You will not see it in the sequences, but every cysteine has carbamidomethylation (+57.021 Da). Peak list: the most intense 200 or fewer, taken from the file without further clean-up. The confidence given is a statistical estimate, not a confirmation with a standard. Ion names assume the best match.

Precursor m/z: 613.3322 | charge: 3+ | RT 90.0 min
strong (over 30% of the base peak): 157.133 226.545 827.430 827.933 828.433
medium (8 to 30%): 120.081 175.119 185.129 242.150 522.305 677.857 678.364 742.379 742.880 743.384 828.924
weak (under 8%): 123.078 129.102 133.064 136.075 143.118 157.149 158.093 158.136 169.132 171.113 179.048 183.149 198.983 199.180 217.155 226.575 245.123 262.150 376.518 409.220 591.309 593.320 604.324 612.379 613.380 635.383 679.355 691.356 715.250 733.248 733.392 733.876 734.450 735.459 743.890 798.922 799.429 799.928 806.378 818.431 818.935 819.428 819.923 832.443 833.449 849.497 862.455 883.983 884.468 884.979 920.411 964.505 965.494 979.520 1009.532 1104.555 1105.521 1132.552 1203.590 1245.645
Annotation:
m/z 175.119: y1+ +R
m/z 262.150: y2+ +S
m/z 409.220: y3+ +F
m/z 522.305: y4+ +L
m/z 635.383: y5+ +L
m/z 734.450: y6+ +V
m/z 849.497: y7+ +D
m/z 964.505: y8+ +D
m/z 604.324: y10++ +SR
m/z 677.857: y11++ +F
m/z 742.379: y12++ +E
m/z 798.922: y13++ +L
m/z 827.430: y14++ +G
m/z 883.983: y15++ +L
m/z 185.129: b2+ +AL
m/z 242.150: b3+ +G
m/z 1203.590: b11+
m/z 832.443: b15++
m/z 158.093: y1-NH3+
m/z 245.123: y2-NH3+
m/z 733.876: y12-NH3++
m/z 818.431: y14-H2O++
m/z 157.133: a2+
m/z 143.118: int. LG-CO
m/z 171.113: int. LG
m/z 120.081: imm(F)
m/z 158.136: a2+ isotope
m/z 678.364: y11++ isotope
m/z 735.459: y6+ isotope
m/z 742.880: y12++ isotope
m/z 743.384: y12++ 2nd isotope
m/z 743.890: y12++ 3rd isotope
m/z 799.429: y13++ isotope
m/z 799.928: y13++ 2nd isotope
m/z 818.935: y14-H2O++ isotope
m/z 827.933: y14++ isotope
m/z 828.433: y14++ 2nd isotope
Match: ALGLEFSRDDVLLFSR
Assignment confidence: near certain, 99%
Alternatives: -
Mods: none; Explained intensity: 75%; Bond coverage: 14 of 15; Protein's organism: Fervidobacterium changbaicum

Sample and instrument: Biological source: Fervidobacterium changbaicum. Recorded for this sample: strain: CBS-1; genome: CP026721. Proteins were proteolysed with trypsin. MS/MS acquired on Orbitrap Exploris 480.